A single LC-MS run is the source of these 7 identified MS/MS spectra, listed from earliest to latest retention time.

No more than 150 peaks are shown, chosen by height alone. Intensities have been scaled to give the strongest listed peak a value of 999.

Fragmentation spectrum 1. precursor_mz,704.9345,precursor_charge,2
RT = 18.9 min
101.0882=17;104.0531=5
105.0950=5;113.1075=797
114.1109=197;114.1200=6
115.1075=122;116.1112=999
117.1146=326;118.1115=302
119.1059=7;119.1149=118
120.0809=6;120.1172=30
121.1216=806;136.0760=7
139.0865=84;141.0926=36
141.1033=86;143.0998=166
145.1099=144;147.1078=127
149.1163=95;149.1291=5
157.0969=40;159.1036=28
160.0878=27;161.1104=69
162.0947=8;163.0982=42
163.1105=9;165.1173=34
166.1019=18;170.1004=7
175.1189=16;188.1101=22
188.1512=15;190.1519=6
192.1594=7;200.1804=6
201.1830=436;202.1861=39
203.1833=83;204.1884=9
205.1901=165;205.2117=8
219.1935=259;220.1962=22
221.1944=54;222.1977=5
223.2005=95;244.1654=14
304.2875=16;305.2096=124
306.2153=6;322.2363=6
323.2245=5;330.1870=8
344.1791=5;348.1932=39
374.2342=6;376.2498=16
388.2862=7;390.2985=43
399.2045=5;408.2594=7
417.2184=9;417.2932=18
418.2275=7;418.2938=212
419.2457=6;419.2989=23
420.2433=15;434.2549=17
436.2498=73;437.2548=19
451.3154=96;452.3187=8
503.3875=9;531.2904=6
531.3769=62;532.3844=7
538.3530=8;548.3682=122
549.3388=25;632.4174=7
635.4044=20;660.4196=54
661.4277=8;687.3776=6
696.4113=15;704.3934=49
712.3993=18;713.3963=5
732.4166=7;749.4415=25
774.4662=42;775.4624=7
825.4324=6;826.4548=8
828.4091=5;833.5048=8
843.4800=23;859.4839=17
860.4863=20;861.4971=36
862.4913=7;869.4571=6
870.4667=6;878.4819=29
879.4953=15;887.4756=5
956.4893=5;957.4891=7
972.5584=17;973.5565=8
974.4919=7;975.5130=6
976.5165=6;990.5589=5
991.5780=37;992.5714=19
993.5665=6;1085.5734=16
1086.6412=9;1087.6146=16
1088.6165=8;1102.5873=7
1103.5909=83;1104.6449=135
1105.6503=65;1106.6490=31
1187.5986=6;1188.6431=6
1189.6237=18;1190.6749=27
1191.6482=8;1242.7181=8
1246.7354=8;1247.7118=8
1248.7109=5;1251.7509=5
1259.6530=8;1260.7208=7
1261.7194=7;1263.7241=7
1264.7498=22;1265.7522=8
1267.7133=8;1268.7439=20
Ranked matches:
1) [iTRAQ8plex]-LLENSPK[iTRAQ8plex] (prob. 0.99)
Modifications: an iTRAQ 8-plex tag on the N-terminus and an iTRAQ 8-plex tag on K7; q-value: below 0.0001; Taxon: Acanthochromis polyacanthus
Ion assignments: 451.3154 (y1+); 548.3682 (y2+); 635.4044 (y3+); 749.4415 (y4+); 878.4819 (y5+); 418.2938 (b1+); 531.3769 (b2+); 660.4196 (b3+); 774.4662 (b4+); 861.4971 (b5+); 732.4166 (y4-NH3+); 843.4800 (b5-H2O+); 390.2985 (a1+); 503.3875 (a2+); 696.4113 (p-NH3++); 305.2096 (tag ion); 113.1075 (tag reporter); 114.1109 (tag reporter); 114.1200 (tag reporter); 115.1075 (tag reporter); 116.1112 (tag reporter); 117.1146 (tag reporter); 118.1115 (tag reporter); 119.1059 (tag reporter); 119.1149 (tag reporter); 120.1172 (tag reporter); 121.1216 (tag reporter); 306.2153 (tag ion M+1); 419.2989 (b1+ M+1); 452.3187 (y1+ M+1); 532.3844 (b2+ M+1); 661.4277 (b3+ M+1); 775.4624 (b4+ M+1)

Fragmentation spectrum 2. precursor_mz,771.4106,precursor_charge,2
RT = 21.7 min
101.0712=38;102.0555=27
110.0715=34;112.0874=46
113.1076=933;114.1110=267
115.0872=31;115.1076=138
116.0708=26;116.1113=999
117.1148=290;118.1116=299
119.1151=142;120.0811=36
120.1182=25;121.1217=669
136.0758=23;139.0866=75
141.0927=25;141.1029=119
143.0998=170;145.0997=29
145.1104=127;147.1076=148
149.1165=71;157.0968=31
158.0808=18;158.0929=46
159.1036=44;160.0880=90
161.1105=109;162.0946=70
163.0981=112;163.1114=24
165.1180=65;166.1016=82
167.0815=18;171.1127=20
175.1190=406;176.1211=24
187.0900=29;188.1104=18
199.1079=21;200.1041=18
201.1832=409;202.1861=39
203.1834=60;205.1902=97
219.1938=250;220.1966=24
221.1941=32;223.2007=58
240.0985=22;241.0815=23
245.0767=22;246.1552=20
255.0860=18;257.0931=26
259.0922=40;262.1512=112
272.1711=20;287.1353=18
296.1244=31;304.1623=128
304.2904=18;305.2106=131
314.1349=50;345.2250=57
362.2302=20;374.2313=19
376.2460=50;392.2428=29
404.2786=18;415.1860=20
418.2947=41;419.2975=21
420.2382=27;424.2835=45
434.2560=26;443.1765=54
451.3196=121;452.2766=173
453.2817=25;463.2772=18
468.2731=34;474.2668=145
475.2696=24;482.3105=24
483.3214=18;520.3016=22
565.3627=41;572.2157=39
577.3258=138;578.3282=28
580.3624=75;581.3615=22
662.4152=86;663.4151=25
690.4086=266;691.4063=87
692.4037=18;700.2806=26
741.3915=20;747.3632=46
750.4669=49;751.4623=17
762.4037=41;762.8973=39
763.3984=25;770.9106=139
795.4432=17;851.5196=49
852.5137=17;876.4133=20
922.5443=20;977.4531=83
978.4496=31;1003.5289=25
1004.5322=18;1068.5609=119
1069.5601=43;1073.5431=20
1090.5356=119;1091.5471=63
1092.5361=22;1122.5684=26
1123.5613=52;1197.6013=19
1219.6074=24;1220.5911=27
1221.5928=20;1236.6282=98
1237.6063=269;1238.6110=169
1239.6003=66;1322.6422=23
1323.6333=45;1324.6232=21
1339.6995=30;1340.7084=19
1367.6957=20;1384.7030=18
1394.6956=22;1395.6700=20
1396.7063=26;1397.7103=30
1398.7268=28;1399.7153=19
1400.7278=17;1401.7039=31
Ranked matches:
1) [iTRAQ8plex]-FITENTVEER (prob. 0.99)
Modifications: an iTRAQ 8-plex tag on the N-terminus; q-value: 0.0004
Ion assignments: 175.1190 (y1+); 304.1623 (y2+); 747.3632 (y6+); 876.4133 (y7+); 977.4531 (y8+); 1090.5356 (y9+); 452.2766 (b1+); 565.3627 (b2+); 795.4432 (b4+); 1367.6957 (b9+); 158.0929 (y1-NH3+); 287.1353 (y2-NH3+); 415.1860 (y3-H2O+); 424.2835 (a1+); 1339.6995 (a9+); 762.4037 (p-H2O++); 102.0555 (immonium E); 112.0874 (immonium R-NH3); 305.2106 (tag ion); 113.1076 (tag reporter); 114.1110 (tag reporter); 115.1076 (tag reporter); 116.1113 (tag reporter); 117.1148 (tag reporter); 118.1116 (tag reporter); 119.1151 (tag reporter); 120.1182 (tag reporter); 121.1217 (tag reporter); 176.1211 (y1+ M+1); 453.2817 (b1+ M+1); 978.4496 (y8+ M+1); 1091.5471 (y9+ M+1); 1340.7084 (a9+ M+1)

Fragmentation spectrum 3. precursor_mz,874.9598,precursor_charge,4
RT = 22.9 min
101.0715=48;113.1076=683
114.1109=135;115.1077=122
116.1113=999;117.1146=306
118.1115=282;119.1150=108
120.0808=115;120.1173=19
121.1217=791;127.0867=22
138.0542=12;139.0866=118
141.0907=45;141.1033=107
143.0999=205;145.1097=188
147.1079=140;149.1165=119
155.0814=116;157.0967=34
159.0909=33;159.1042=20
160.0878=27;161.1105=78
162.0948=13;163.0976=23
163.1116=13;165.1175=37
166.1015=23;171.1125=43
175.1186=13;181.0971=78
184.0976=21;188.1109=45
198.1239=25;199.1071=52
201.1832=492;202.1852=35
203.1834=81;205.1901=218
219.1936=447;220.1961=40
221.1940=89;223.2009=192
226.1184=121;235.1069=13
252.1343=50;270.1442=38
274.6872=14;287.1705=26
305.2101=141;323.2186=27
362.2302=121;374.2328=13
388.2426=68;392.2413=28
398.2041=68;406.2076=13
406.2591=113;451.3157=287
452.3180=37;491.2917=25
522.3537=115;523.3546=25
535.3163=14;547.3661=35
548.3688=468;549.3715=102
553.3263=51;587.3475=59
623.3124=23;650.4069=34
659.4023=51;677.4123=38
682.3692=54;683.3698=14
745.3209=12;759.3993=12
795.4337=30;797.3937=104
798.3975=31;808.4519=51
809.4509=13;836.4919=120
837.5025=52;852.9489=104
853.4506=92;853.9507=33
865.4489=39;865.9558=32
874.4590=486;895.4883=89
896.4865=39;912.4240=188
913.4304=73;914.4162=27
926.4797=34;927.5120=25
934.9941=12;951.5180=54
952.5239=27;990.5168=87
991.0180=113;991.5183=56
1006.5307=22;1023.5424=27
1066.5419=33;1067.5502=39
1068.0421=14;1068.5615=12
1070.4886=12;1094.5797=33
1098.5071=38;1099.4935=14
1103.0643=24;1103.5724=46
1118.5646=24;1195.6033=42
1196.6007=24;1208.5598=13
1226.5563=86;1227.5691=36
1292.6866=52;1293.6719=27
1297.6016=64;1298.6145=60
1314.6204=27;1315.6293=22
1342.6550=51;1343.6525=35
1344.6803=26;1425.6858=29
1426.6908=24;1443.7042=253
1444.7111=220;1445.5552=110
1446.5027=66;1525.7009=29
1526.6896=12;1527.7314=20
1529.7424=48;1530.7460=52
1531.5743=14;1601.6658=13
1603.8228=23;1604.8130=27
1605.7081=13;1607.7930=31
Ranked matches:
1) [iTRAQ8plex]-GPQPSRPSQGPPVDFQPGAPTAQSMEPK[iTRAQ8plex] (prob. 0.99)
Modifications: an iTRAQ 8-plex tag on the N-terminus and an iTRAQ 8-plex tag on K28; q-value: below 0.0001
Ion assignments: 451.3157 (y1+); 548.3688 (y2+); 274.6872 (y2++); 677.4123 (y3+); 808.4519 (y4+); 895.4883 (y5+); 1023.5424 (y6+); 1094.5797 (y7+); 1195.6033 (y8+); 1292.6866 (y9+); 682.3692 (y10++); 759.3993 (y12++); 362.2302 (b1+); 587.3475 (b3+); 927.5120 (b6+); 795.4337 (b13++); 852.9489 (b14++); 926.4797 (b15++); 990.5168 (b16++); 1067.5502 (b18++); 1103.0643 (b19++); 659.4023 (y3-H2O+); 1006.5307 (y6-NH3+); 226.1184 (internal-PGA); 252.1343 (internal-GPP); 270.1442 (internal-APT); 398.2041 (internal-PTAQ); 101.0715 (immonium Q); 305.2101 (tag ion); 113.1076 (tag reporter); 114.1109 (tag reporter); 115.1077 (tag reporter); 116.1113 (tag reporter); 117.1146 (tag reporter); 118.1115 (tag reporter); 119.1150 (tag reporter); 120.1173 (tag reporter); 121.1217 (tag reporter); 452.3180 (y1+ M+1); 549.3715 (y2+ M+1); 809.4509 (y4+ M+1); 853.4506 (b14++ M+1); 853.9507 (b14++ M+2); 896.4865 (y5+ M+1); 991.0180 (b16++ M+1); 991.5183 (b16++ M+2); 1103.5724 (b19++ M+1); 1196.6007 (y8+ M+1)

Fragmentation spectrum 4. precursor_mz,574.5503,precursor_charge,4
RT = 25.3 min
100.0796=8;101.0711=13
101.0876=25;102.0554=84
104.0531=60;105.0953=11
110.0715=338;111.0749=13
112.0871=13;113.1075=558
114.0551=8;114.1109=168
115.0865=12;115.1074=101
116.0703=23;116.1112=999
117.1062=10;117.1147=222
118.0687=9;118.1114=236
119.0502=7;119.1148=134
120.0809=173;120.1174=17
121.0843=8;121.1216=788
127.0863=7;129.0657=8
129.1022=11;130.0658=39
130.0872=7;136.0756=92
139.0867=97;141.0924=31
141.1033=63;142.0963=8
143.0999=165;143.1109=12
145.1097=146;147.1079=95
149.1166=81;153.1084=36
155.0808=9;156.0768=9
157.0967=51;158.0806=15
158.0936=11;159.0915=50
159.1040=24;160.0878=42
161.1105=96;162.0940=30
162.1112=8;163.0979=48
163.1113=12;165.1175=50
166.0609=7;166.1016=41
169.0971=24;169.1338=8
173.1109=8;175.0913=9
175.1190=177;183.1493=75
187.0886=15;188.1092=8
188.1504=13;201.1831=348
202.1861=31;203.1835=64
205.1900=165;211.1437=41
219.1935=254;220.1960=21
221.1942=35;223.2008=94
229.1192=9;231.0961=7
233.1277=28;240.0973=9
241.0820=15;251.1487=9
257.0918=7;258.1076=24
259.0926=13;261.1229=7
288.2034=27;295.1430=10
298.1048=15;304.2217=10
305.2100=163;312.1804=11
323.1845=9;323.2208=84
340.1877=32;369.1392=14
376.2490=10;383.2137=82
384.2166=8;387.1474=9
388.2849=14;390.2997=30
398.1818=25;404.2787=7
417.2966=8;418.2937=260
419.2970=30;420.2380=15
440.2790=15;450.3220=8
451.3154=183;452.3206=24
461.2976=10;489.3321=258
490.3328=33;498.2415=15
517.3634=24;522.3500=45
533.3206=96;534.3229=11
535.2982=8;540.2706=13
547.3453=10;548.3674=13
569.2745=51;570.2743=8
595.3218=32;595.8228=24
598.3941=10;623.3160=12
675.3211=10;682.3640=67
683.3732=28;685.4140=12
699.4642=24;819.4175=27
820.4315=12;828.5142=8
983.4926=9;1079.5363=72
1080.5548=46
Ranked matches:
1) [iTRAQ8plex]-IAPLEEGAMPYHLADAHR (prob. 0.99)
Modifications: an iTRAQ 8-plex tag on the N-terminus; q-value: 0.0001
Ion assignments: 175.1190 (y1+); 312.1804 (y2+); 383.2137 (y3+); 498.2415 (y4+); 569.2745 (y5+); 682.3640 (y6+); 819.4175 (y7+); 1079.5363 (y9+); 540.2706 (y9++); 418.2937 (b1+); 489.3321 (b2+); 699.4642 (b4+); 828.5142 (b5+); 158.0936 (y1-NH3+); 983.4926 (b16-H2O++); 390.2997 (a1+); 240.0973 (internal-EGA-H2O); 258.1076 (internal-EGA); 340.1877 (internal-PLE); 387.1474 (internal-EEGA); 398.1818 (internal-PYH); 102.0554 (immonium E); 104.0531 (immonium M); 110.0715 (immonium H); 112.0871 (immonium R-NH3); 136.0756 (immonium Y); 305.2100 (tag ion); 113.1075 (tag reporter); 114.1109 (tag reporter); 115.1074 (tag reporter); 116.1112 (tag reporter); 117.1062 (tag reporter); 117.1147 (tag reporter); 118.1114 (tag reporter); 119.1148 (tag reporter); 120.1174 (tag reporter); 121.1216 (tag reporter); 111.0749 (immonium H M+1); 384.2166 (y3+ M+1); 419.2970 (b1+ M+1); 490.3328 (b2+ M+1); 570.2743 (y5+ M+1); 683.3732 (y6+ M+1)

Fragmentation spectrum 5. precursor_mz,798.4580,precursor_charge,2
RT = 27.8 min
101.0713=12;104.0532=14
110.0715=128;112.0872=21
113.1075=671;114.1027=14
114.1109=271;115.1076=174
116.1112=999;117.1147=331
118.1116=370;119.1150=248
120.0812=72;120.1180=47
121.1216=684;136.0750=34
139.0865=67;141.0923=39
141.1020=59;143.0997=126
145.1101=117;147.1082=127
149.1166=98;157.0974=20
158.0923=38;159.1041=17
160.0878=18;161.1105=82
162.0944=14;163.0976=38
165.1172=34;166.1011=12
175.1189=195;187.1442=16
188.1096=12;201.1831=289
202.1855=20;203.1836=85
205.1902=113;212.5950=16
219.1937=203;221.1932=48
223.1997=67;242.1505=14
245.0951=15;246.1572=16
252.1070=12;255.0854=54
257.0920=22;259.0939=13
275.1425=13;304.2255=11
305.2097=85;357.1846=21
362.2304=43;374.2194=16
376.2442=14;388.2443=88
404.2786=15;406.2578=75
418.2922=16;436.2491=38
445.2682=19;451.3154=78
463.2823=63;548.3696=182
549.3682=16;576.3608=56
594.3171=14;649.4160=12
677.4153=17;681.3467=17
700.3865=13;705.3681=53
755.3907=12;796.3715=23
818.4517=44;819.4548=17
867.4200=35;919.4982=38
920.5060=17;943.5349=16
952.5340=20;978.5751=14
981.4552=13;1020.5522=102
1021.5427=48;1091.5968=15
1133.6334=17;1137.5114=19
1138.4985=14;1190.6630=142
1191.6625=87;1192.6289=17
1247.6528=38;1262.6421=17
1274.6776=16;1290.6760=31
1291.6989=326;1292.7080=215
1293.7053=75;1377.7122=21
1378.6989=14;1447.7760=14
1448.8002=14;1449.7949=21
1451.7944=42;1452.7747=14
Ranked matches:
1) [iTRAQ8plex]-TGLTTLSMIQAR (prob. 0.99)
Modifications: an iTRAQ 8-plex tag on the N-terminus; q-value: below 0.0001; Taxon: Acanthochromis polyacanthus
Ion assignments: 175.1189 (y1+); 246.1572 (y2+); 374.2194 (y3+); 705.3681 (y6+); 818.4517 (y7+); 919.4982 (y8+); 1020.5522 (y9+); 1133.6334 (y10+); 1190.6630 (y11+); 406.2578 (b1+); 463.2823 (b2+); 576.3608 (b3+); 677.4153 (b4+); 978.5751 (b7+); 158.0923 (y1-NH3+); 357.1846 (y3-NH3+); 445.2682 (b2-H2O+); 1091.5968 (b8-H2O+); 548.3696 (a3+); 649.4160 (a4+); 101.0713 (immonium Q); 104.0532 (immonium M); 112.0872 (immonium R-NH3); 305.2097 (tag ion); 113.1075 (tag reporter); 114.1027 (tag reporter); 114.1109 (tag reporter); 115.1076 (tag reporter); 116.1112 (tag reporter); 117.1147 (tag reporter); 118.1116 (tag reporter); 119.1150 (tag reporter); 120.1180 (tag reporter); 121.1216 (tag reporter); 549.3682 (a3+ M+1); 819.4548 (y7+ M+1); 920.5060 (y8+ M+1); 1191.6625 (y11+ M+1)

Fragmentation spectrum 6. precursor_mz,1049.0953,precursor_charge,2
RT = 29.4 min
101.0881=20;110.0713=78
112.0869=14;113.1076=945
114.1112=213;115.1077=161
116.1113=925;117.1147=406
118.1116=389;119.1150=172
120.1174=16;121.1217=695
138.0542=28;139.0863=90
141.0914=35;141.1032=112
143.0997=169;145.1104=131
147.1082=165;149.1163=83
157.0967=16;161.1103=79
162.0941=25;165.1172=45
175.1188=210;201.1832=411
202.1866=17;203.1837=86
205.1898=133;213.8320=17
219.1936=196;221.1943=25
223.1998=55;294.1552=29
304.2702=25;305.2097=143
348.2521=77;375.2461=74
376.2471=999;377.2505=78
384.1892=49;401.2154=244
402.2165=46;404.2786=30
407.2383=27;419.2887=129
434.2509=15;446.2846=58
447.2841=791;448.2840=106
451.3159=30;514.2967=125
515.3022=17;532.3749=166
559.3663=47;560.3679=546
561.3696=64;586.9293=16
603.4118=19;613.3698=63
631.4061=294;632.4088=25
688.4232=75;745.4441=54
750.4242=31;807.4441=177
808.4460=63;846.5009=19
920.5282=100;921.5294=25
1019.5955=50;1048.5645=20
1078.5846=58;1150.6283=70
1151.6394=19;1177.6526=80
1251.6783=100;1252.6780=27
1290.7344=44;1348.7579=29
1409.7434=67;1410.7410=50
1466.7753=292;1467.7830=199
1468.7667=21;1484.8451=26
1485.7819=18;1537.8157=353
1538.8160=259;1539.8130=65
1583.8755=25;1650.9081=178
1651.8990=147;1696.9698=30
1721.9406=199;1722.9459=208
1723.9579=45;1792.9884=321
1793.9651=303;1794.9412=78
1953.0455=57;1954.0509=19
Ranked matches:
1) [iTRAQ8plex]-AALAGGTTMVIGHVLPER (prob. 0.99)
Modifications: an iTRAQ 8-plex tag on the N-terminus; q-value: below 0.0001
Ion assignments: 175.1188 (y1+); 401.2154 (y3+); 514.2967 (y4+); 613.3698 (y5+); 750.4242 (y6+); 807.4441 (y7+); 920.5282 (y8+); 1019.5955 (y9+); 1150.6283 (y10+); 1251.6783 (y11+); 1409.7434 (y13+); 1466.7753 (y14+); 1537.8157 (y15+); 1650.9081 (y16+); 1721.9406 (y17+); 376.2471 (b1+); 447.2841 (b2+); 560.3679 (b3+); 631.4061 (b4+); 688.4232 (b5+); 745.4441 (b6+); 846.5009 (b7+); 1078.5846 (b9+); 1177.6526 (b10+); 1290.7344 (b11+); 1583.8755 (b14+); 1696.9698 (b15+); 384.1892 (y3-NH3+); 348.2521 (a1+); 419.2887 (a2+); 532.3749 (a3+); 603.4118 (a4+); 294.1552 (internal-GHV); 407.2383 (internal-VIGH); 110.0713 (immonium H); 112.0869 (immonium R-NH3); 305.2097 (tag ion); 113.1076 (tag reporter); 114.1112 (tag reporter); 115.1077 (tag reporter); 116.1113 (tag reporter); 117.1147 (tag reporter); 118.1116 (tag reporter); 119.1150 (tag reporter); 120.1174 (tag reporter); 121.1217 (tag reporter); 377.2505 (b1+ M+1); 402.2165 (y3+ M+1); 448.2840 (b2+ M+1); 515.3022 (y4+ M+1); 561.3696 (b3+ M+1); 632.4088 (b4+ M+1); 808.4460 (y7+ M+1); 921.5294 (y8+ M+1); 1151.6394 (y10+ M+1); 1252.6780 (y11+ M+1); 1410.7410 (y13+ M+1); 1467.7830 (y14+ M+1); 1538.8160 (y15+ M+1); 1539.8130 (y15+ M+2); 1651.8990 (y16+ M+1); 1722.9459 (y17+ M+1); 1723.9579 (y17+ M+2)

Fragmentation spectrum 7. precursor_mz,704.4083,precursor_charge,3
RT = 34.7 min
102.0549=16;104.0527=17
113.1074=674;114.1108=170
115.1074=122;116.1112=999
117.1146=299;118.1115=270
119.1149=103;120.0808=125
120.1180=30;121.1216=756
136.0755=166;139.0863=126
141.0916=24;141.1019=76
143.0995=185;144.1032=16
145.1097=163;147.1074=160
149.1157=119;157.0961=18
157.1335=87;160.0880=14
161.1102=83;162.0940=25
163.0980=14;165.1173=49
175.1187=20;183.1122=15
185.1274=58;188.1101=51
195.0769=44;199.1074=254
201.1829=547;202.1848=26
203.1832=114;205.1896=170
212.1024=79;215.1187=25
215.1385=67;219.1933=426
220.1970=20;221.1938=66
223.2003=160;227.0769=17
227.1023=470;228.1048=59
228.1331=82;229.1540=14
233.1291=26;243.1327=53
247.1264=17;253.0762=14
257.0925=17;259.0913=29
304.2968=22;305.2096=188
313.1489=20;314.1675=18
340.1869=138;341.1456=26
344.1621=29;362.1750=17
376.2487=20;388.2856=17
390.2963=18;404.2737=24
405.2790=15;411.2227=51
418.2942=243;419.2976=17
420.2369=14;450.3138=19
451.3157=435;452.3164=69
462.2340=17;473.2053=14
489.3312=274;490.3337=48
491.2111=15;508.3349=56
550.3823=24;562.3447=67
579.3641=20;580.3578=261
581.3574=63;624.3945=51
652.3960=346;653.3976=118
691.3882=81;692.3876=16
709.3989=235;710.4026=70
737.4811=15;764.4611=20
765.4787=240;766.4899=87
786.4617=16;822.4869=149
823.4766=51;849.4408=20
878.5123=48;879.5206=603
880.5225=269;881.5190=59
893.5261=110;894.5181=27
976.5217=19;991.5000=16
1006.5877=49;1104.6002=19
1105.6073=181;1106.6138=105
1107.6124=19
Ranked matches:
1) [iTRAQ8plex]-LAYINPELALEEK[iTRAQ8plex] (prob. 0.99)
Modifications: an iTRAQ 8-plex tag on the N-terminus and an iTRAQ 8-plex tag on K13; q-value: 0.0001; Taxon: Acanthochromis polyacanthus
Ion assignments: 451.3157 (y1+); 580.3578 (y2+); 709.3989 (y3+); 822.4869 (y4+); 893.5261 (y5+); 418.2942 (b1+); 489.3312 (b2+); 652.3960 (b3+); 765.4787 (b4+); 879.5206 (b5+); 1105.6073 (b7+); 562.3447 (y2-H2O+); 691.3882 (y3-H2O+); 390.2963 (a1+); 624.3945 (a3+); 737.4811 (a4+); 157.1335 (internal-LA-CO); 185.1274 (internal-LA); 199.1074 (internal-PE-CO); 212.1024 (internal-NP); 215.1385 (internal-EL-CO); 227.1023 (internal-PE); 228.1331 (internal-IN); 243.1327 (internal-EL); 259.0913 (internal-EE); 314.1675 (internal-ELA); 340.1869 (internal-PEL); 341.1456 (internal-NPE); 411.2227 (internal-PELA); 462.2340 (internal-AYIN); 102.0549 (immonium E); 136.0755 (immonium Y); 305.2096 (tag ion); 113.1074 (tag reporter); 114.1108 (tag reporter); 115.1074 (tag reporter); 116.1112 (tag reporter); 117.1146 (tag reporter); 118.1115 (tag reporter); 119.1149 (tag reporter); 120.1180 (tag reporter); 121.1216 (tag reporter); 228.1048 (internal-PE M+1); 419.2976 (b1+ M+1); 452.3164 (y1+ M+1); 490.3337 (b2+ M+1); 581.3574 (y2+ M+1); 653.3976 (b3+ M+1); 692.3876 (y3-H2O+ M+1); 710.4026 (y3+ M+1); 880.5225 (b5+ M+1); 881.5190 (b5+ M+2); 1106.6138 (b7+ M+1); 1107.6124 (b7+ M+2)

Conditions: Sample organism: Acanthochromis polyacanthus. Recorded for this sample: material: whole brain; time: juvenile, 5 weeks old; extract: protein, tryptic peptides, SCX fractionated; mixed channels: control and elevated CO2 (short-term, long-term, inter-generational) for sensitive and tolerant parental phenotypes. enzyme=trypsin. The instrument was Q Exactive HF.